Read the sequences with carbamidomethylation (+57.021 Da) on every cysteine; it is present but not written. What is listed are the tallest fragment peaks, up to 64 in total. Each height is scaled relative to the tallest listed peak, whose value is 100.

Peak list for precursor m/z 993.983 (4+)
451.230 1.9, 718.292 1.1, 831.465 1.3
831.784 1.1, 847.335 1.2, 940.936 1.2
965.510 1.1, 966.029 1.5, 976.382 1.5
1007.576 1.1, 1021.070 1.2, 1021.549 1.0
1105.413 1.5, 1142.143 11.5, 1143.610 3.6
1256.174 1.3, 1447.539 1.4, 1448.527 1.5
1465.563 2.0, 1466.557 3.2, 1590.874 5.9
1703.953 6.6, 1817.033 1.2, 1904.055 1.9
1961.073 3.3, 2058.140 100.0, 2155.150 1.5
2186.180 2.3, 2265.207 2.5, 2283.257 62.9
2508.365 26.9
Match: TESASNQEEESSGEPQPQPGSILGGGLVAEPERQPRPK
Estimated confidence: 0.90
Other candidates: nothing close
Mods: none | Molecular formula: C165H266N50O64 | Theoretical neutral mass: 3971.9097 Da | Explained intensity: 95% | Cleavages seen: 14 of 37 | Species: Sordaria macrospora | Neutral mass: 3971.903 Da
Annotation: 1007.576 y8, 1590.874 y15, 1703.953 y16, 1817.033 y17, 1904.055 y18, 1961.073 y19, 2058.140 y20, 2186.180 y21, 2283.257 y22, 1142.143 y22++, 2508.365 y24, 718.292 b7, 847.335 b8, 976.382 b9, 1105.413 b10, 1465.563 b14, 1021.070 y20-NH3++, 2265.207 y22-H2O, 1447.539 b14-H2O, 1448.527 b14-NH3, 451.230 internal-PQPQ, 1466.557 b14 isotope

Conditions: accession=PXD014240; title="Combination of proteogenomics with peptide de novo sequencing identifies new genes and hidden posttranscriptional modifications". Source species: Sordaria macrospora. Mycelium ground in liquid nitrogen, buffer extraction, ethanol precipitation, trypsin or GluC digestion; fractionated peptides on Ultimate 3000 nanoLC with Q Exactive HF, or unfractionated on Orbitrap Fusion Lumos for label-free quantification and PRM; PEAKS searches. Experimental condition: strain: R19027 (wild type); genotype: wild type; genome: PRJNA391581; material: mycelium; time: 7 days; medium: BMM liquid medium; method: trypsin digestion, pH 8. enzyme=trypsin.